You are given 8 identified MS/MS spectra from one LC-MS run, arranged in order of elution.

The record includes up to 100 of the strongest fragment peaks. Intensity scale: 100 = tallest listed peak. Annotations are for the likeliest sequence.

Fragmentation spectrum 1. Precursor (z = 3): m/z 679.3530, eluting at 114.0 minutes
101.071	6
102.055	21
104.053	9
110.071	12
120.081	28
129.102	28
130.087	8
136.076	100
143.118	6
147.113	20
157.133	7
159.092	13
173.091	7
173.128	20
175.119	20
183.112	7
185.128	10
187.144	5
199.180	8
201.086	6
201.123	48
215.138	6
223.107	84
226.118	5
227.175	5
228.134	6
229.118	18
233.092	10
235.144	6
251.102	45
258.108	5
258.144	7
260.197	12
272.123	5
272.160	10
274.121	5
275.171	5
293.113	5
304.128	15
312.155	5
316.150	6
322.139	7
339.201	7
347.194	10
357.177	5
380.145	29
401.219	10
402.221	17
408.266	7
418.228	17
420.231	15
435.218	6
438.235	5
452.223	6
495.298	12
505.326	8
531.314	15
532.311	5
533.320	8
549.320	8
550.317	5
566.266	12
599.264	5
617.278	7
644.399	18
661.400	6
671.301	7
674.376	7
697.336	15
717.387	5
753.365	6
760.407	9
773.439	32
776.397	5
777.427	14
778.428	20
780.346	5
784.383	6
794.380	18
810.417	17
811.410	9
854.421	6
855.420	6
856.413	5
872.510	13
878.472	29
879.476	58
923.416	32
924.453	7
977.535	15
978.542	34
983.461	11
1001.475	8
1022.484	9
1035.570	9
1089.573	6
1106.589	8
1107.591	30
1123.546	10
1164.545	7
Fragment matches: 147.113 (y1) | 347.194 (y3) | 418.228 (y4) | 531.314 (y5) | 644.399 (y6) | 773.439 (y7) | 872.510 (y8) | 1035.570 (y9) | 201.086 (b2) | 272.123 (b3) | 1001.475 (b9) | 1164.545 (b10) | 753.365 (b13^2+) | 129.102 (y1-H2O) | 130.087 (y1-NH3) | 258.144 (y2-H2O) | 495.298 (b5-H2O) | 854.421 (b8-H2O) | 855.420 (b8-NH3) | 983.461 (b9-H2O) | 102.055 (a1) | 173.091 (a2) | 136.076 (imm(Y))
Shortlist:
#1 EAAIKEETEYVELLAAEK | high
Formula: C90H146N20O33; Monoisotopic mass: 2035.0361 Da; Cleavages seen: 10 of 17; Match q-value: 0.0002; Precursor neutral mass: 2035.037 Da
Apparently also in the isolation window: DIQEAGGIMTVEDLNNYR/3 at m/z 679.99, with 175.119 (y1) | 229.118 (b2) | 357.177 (b3) | 452.223 (y3) | 566.266 (y4) | 671.301 (b7) | 784.383 (b8) | 794.380 (y6) | 923.416 (y7) | 1022.484 (y8)

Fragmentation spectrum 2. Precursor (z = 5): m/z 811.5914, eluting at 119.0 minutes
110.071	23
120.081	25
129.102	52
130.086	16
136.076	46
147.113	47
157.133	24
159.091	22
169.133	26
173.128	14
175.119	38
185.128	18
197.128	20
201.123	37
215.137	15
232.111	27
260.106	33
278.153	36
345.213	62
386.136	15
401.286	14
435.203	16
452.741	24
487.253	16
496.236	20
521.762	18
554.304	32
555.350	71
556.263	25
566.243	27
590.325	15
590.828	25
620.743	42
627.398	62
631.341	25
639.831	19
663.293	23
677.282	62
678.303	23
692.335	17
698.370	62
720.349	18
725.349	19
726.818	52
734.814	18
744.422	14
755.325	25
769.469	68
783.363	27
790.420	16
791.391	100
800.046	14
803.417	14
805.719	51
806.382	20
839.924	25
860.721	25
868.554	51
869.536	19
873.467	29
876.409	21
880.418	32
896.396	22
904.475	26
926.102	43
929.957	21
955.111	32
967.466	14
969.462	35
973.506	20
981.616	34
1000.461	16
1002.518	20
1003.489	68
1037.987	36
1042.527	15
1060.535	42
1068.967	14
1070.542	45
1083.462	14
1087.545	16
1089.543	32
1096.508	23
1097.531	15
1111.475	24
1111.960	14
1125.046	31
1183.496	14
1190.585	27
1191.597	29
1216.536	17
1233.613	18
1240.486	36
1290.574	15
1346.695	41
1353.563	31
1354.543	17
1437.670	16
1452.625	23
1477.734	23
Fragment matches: 147.113 (y1) | 345.213 (y3) | 555.350 (y5) | 967.466 (y8) | 1096.508 (y9) | 876.409 (y15^2+) | 1290.574 (y22^2+) | 860.721 (y22^3+) | 926.102 (y24^3+) | 955.111 (y25^3+) | 720.349 (b7) | 791.391 (b8) | 904.475 (b9) | 129.102 (y1-H2O) | 130.086 (y1-NH3) | 973.506 (b10-H2O) | 1060.535 (b11-H2O) | 110.071 (imm(H)) | 136.076 (imm(Y))
Shortlist:
#1 IPGTSTYAISSLSPVTLTEHSC(cam)PC(cam)GEVLEC(cam)HDPLPTK | fairly high
Formula: C174H277N45O60S3; Monoisotopic mass: 4052.9170 Da; Cleavages seen: 12 of 36; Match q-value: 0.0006; Precursor neutral mass: 4052.921 Da

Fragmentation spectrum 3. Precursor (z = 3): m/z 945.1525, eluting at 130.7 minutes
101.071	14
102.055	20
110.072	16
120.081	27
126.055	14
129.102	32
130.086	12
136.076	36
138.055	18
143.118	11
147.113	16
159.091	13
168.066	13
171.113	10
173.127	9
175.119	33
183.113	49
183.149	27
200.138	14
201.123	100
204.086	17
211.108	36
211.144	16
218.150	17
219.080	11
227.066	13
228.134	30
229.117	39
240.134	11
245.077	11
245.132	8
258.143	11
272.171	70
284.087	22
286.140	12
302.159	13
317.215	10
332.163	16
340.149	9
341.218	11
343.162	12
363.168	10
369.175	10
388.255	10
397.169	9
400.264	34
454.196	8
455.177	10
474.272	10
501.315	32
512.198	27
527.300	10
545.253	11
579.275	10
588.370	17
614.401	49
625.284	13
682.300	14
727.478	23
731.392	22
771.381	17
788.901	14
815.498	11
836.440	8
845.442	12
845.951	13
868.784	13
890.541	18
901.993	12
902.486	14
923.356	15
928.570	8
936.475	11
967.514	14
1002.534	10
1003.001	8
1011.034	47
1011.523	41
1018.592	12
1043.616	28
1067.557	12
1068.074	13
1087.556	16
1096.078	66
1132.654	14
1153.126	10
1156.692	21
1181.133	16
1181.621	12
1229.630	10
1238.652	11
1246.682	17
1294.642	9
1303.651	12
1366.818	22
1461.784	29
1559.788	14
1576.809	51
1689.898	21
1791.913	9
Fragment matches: 175.119 (y1) | 272.171 (y2) | 400.264 (y3) | 501.315 (y4) | 614.401 (y5) | 727.478 (y6) | 890.541 (y7) | 1018.592 (y8) | 1132.654 (y9) | 1246.682 (y10) | 1461.784 (y12) | 731.392 (y12^2+) | 1576.809 (y13) | 788.901 (y13^2+) | 1689.898 (y14) | 845.442 (y14^2+) | 901.993 (y15^2+) | 967.514 (y16^2+) | 1011.034 (y17^2+) | 1067.557 (y18^2+) | 1096.078 (y19^2+) | 1181.133 (y21^2+) | 1238.652 (y22^2+) | 229.117 (b2) | 1559.788 (y13-NH3) | 836.440 (y14-H2O^2+) | 1002.534 (y17-NH3^2+) | 1087.556 (y19-NH3^2+) | 1229.630 (y22-H2O^2+) | 1294.642 (y23-NH3^2+) | 211.108 (b2-H2O) | 340.149 (b3-H2O) | 455.177 (b4-H2O) | 512.198 (b5-H2O) | 625.284 (b6-H2O) | 682.300 (b7-H2O) | 102.055 (a1) | 201.123 (a2) | 143.118 (internal GL-CO) | 171.113 (internal GL) | 219.080 (internal SM) | 227.066 (internal ED-H2O) | 228.134 (internal GLG) | 240.134 (internal GLS-H2O) | 245.077 (internal ED) | 245.132 (internal ML) | 258.143 (internal GLS) | 286.140 (internal DGL) | 332.163 (internal LSM) | 341.218 (internal GLGL) | 343.162 (internal DGLG) | 101.071 (imm(Q)) | 136.076 (imm(Y)) | 845.951 (y14^2+ isotope)
Shortlist:
#1 EVEDGLGLSMLIDSQNNQYILTKPR | high
Formula: C122H201N33O42S; Monoisotopic mass: 2832.4328 Da; Cleavages seen: 21 of 24; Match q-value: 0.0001; Precursor neutral mass: 2832.436 Da

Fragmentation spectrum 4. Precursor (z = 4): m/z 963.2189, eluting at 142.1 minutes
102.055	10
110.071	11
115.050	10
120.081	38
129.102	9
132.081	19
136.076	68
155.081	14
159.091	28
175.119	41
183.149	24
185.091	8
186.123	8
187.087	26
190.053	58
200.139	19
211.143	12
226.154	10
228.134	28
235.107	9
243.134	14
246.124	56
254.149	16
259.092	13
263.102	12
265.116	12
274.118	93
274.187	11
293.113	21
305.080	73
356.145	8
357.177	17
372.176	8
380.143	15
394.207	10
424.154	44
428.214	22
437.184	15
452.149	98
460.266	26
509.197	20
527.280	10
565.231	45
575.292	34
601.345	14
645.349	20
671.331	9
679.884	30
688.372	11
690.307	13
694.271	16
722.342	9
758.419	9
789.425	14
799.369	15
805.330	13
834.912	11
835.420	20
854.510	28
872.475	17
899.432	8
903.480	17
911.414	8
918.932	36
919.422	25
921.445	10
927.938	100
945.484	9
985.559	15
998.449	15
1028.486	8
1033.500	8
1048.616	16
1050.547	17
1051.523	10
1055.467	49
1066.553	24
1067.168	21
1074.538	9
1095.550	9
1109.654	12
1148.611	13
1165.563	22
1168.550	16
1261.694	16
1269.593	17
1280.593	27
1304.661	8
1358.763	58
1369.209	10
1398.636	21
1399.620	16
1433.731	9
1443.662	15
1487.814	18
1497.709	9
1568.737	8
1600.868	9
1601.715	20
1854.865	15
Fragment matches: 175.119 (y1) | 274.187 (y2) | 645.349 (y5) | 758.419 (y6) | 872.475 (y7) | 985.559 (y8) | 1148.611 (y9) | 1261.694 (y10) | 1358.763 (y11) | 679.884 (y11^2+) | 1487.814 (y12) | 1600.868 (y13) | 1369.209 (y22^2+) | 1433.731 (y23^2+) | 1066.553 (y26^3+) | 1095.550 (y27^3+) | 274.118 (b2) | 437.184 (b3) | 911.414 (b15^2+) | 246.124 (a2) | 380.143 (internal YES) | 102.055 (imm(E)) | 110.071 (imm(H)) | 120.081 (imm(F)) | 136.076 (imm(Y)) | 159.091 (imm(W))
Shortlist:
#1 SWYESPSFEESLEHIYHQLEPLYLNLHAYVR | high
Formula: C180H253N43O52; Monoisotopic mass: 3848.8475 Da; Cleavages seen: 18 of 30; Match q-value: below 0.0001; Precursor neutral mass: 3848.846 Da

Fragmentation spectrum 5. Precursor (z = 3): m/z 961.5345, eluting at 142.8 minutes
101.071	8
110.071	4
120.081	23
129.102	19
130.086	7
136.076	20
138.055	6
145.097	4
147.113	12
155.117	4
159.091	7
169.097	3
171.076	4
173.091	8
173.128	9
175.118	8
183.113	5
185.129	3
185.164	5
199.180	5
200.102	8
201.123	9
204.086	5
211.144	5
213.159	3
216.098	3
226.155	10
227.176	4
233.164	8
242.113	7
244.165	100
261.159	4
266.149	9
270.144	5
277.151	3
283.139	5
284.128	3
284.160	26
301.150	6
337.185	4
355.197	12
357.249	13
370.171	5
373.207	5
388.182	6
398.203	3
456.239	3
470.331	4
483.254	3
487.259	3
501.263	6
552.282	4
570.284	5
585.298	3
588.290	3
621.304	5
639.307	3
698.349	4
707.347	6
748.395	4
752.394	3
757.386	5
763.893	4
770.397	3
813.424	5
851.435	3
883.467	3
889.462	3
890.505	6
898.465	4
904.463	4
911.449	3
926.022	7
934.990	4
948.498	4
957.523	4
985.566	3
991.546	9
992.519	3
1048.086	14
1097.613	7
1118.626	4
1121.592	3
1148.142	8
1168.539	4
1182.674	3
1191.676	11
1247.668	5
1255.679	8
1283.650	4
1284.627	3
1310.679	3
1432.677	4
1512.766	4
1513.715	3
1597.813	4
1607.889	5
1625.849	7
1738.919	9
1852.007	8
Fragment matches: 147.113 (y1) | 244.165 (y2) | 357.249 (y3) | 470.331 (y4) | 890.505 (y15^2+) | 926.022 (y16^2+) | 991.546 (y17^2+) | 1048.086 (y18^2+) | 1097.613 (y19^2+) | 1148.142 (y20^2+) | 1191.676 (y21^2+) | 1255.679 (y22^2+) | 201.123 (b2) | 373.207 (b4) | 501.263 (b5) | 588.290 (b6) | 129.102 (y1-H2O) | 130.086 (y1-NH3) | 226.155 (y2-H2O) | 1182.674 (y21-H2O^2+) | 183.113 (b2-H2O) | 284.160 (b3-H2O) | 355.197 (b4-H2O) | 483.254 (b5-H2O) | 570.284 (b6-H2O) | 770.397 (b8-H2O) | 883.467 (b9-H2O) | 173.128 (a2) | 145.097 (internal TA-CO) | 173.091 (internal TA) | 185.164 (internal VL-CO) | 199.180 (internal II-CO) | 200.102 (internal AQ) | 211.144 (internal IP) | 213.159 (internal VL) | 216.098 (internal QS) | 227.176 (internal II) | 233.164 (internal FI-CO) | 261.159 (internal FI) | 283.139 (internal TAQ-H2O) | 301.150 (internal TAQ) | 388.182 (internal STAQ) | 101.071 (imm(Q)) | 120.081 (imm(F)) | 136.076 (imm(Y)) | 159.091 (imm(W))
Shortlist:
#1 LSTAQSTVLMATGFIWSRYSLVIIPK | high
Formula: C134H216N32O36S; Monoisotopic mass: 2881.5776 Da; Cleavages seen: 13 of 25; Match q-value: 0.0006; Precursor neutral mass: 2881.582 Da

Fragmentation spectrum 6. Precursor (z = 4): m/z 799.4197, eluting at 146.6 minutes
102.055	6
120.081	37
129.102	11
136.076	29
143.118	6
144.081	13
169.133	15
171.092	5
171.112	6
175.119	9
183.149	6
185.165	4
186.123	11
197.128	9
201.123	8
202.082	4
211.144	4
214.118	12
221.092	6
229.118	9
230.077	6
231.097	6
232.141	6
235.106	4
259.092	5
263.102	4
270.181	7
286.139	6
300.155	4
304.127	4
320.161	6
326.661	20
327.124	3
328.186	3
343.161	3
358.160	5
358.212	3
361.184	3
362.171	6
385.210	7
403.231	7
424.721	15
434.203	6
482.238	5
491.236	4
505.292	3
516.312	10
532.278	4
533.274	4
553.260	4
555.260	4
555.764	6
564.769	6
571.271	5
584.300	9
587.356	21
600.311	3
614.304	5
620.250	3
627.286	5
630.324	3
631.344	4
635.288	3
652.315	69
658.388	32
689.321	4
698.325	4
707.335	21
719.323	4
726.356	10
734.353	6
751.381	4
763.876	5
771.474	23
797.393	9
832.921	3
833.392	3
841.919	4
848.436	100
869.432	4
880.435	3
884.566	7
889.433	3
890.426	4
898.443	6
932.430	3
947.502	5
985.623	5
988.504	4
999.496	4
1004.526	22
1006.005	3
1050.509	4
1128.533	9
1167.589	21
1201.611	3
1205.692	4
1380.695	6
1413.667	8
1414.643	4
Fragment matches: 175.119 (y1) | 403.231 (y3) | 516.312 (y4) | 587.356 (y5) | 658.388 (y6) | 771.474 (y7) | 884.566 (y8) | 1205.692 (y11) | 230.077 (b2) | 734.353 (b6) | 999.496 (b9-NH3) | 202.082 (a2) | 358.212 (internal PLF) | 630.324 (internal PGSQFL) | 102.055 (imm(E)) | 120.081 (imm(F)) | 136.076 (imm(Y))
Shortlist:
#1 NDPLFFKPGSQFLYSTFGYTLLAAIVER | fairly high
Formula: C153H224N34O41; Monoisotopic mass: 3193.6488 Da; Cleavages seen: 10 of 27; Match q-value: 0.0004; Precursor neutral mass: 3193.650 Da

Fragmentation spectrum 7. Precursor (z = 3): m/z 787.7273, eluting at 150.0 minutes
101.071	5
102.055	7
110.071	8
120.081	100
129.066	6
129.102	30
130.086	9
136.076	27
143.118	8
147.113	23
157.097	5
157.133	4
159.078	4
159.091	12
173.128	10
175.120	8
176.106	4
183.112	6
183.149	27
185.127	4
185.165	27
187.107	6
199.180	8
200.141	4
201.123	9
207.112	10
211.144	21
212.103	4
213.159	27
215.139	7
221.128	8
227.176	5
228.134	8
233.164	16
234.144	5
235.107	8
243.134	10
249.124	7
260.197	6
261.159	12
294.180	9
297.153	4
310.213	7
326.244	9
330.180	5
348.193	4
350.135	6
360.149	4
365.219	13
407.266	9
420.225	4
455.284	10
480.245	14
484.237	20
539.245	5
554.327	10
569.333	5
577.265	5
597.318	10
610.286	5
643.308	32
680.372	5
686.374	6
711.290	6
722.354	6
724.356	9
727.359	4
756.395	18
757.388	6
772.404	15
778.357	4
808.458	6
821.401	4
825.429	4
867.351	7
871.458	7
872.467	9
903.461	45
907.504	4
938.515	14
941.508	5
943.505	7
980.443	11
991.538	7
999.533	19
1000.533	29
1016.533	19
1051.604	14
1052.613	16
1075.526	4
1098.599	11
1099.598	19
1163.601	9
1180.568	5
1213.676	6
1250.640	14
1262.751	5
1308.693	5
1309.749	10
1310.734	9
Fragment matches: 147.113 (y1) | 294.180 (y2) | 365.219 (y3) | 183.112 (y3^2+) | 480.245 (y4) | 643.308 (y5) | 756.395 (y6) | 903.461 (y7) | 1016.533 (y8) | 1163.601 (y9) | 1250.640 (y10) | 249.124 (b2) | 711.290 (b6) | 129.102 (y1-H2O) | 130.086 (y1-NH3) | 348.193 (y3-NH3) | 360.149 (b3-H2O) | 867.351 (b8-H2O) | 980.443 (b9-H2O) | 1180.568 (b11-H2O) | 221.128 (a2) | 350.135 (internal YDA) | 539.245 (internal FIYD) | 102.055 (imm(E)) | 120.081 (imm(F)) | 136.076 (imm(Y))
Shortlist:
#1 FTEEGFSSLISFIFIYDAFK | high
Formula: C116H161N21O32; Monoisotopic mass: 2360.1617 Da; Cleavages seen: 12 of 19; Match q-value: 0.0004; Precursor neutral mass: 2360.160 Da
Apparently also in the isolation window: VILEPLTGDLPIVGAVSMFFIK/3 at m/z 787.12, with 213.159 (b2) | 260.197 (y2) | 326.244 (b3) | 407.266 (y3) | 455.284 (b4) | 772.404 (y6) | 938.515 (b9) | 999.533 (y9) | 1051.604 (b10) | 1098.599 (y10)

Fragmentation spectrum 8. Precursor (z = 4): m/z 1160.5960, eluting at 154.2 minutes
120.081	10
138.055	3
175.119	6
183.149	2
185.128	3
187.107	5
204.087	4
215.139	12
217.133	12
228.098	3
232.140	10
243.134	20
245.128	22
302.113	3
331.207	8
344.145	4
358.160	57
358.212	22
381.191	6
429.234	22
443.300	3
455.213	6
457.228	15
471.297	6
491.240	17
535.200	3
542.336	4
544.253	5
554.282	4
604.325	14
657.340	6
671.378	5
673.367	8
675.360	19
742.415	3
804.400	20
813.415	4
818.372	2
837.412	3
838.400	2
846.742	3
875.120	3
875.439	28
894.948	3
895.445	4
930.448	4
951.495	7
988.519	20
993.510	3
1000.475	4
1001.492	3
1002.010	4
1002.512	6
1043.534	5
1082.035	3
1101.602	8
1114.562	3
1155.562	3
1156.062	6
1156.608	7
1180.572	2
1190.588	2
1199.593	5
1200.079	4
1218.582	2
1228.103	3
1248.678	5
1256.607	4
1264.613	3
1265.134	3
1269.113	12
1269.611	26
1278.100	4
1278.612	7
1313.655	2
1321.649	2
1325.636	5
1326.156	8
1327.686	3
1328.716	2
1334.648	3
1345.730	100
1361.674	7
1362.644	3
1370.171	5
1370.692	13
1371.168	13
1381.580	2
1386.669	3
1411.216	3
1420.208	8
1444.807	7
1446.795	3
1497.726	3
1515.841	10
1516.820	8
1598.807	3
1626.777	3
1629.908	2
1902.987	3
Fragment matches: 175.119 (y1) | 232.140 (y2) | 331.207 (y3) | 491.240 (y4) | 604.325 (y5) | 675.360 (y6) | 804.400 (y7) | 875.439 (y8) | 988.519 (y9) | 1101.602 (y10) | 1248.678 (y11) | 1345.730 (y12) | 673.367 (y12^2+) | 1444.807 (y13) | 1515.841 (y14) | 243.134 (b2) | 358.160 (b3) | 457.228 (b4) | 554.282 (b5) | 837.412 (b7) | 1000.475 (b8) | 1386.669 (b11) | 1497.726 (b25-NH3^2+) | 215.139 (a2) | 429.234 (a4) | 185.128 (internal IA) | 217.133 (internal PF-CO) | 245.128 (internal PF) | 344.145 (internal EDV) | 358.212 (internal PFL) | 381.191 (internal PPW) | 471.297 (internal PFLL) | 542.336 (internal PFLLA) | 544.253 (internal PPWY) | 657.340 (internal PPWYL) | 671.378 (internal PFLLAE) | 120.081 (imm(F))
Shortlist:
#1 IEDVPPWYLC(cam)ILLGFQHYLTC(cam)FSGTIAVPFLLAEALC(cam)VGR | high
Formula: C218H328N50O56S3; Monoisotopic mass: 4638.3517 Da; Cleavages seen: 21 of 39; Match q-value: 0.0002; Precursor neutral mass: 4638.355 Da

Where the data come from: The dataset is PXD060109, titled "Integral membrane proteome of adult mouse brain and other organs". The sample analysed here came from Mus musculus. Recorded for this sample: genotype: wild type; material: kidney; extract: integral membrane fraction (carbonate-extracted); time: adult. Protease used: trypsin.